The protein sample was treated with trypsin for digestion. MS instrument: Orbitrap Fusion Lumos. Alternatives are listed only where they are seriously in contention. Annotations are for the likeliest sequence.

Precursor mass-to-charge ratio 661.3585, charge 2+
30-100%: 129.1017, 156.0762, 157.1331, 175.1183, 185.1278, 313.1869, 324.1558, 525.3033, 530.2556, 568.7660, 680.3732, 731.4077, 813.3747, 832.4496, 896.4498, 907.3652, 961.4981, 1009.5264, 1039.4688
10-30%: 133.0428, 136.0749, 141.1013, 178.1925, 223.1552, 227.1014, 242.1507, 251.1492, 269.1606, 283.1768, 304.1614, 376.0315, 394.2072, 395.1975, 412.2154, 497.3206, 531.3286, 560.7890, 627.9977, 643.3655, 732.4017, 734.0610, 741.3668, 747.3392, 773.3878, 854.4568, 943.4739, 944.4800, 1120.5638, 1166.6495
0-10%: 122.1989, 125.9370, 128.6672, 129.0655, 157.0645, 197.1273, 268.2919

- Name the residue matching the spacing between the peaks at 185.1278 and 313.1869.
  gap=128.0591; residue=glutamine (Q); residue mass=128.0586

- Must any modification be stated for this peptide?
  No reportable modification.

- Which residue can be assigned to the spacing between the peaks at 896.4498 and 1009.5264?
  Gap: 113.0766 | Match: leucine or isoleucine (L/I) | Residue mass: 113.0841

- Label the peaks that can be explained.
  156.0762 (y1); 157.1331 (a2); 185.1278 (b2); 251.1492 (y2-H2O); 269.1606 (y2); 283.1768 (internal PGK); 313.1869 (b3); 412.2154 (internal EPGK); 525.3033 (internal PGKEI); 560.7890 (y10-NH3^2+); 680.3732 (y6); 896.4498 (y8); 1009.5264 (y9); 1120.5638 (y10-NH3); 1166.6495 (b11)

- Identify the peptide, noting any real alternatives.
  ALQLSEPGKEIH
Probability: 0.99
Likely also present: KMEDSVGC(cam)LETAEEVKR [z=3] - 175.1183 (y1); 531.3286 (y4); 731.4077 (y6); 832.4496 (y7); 907.3652 (b8); 961.4981 (y8)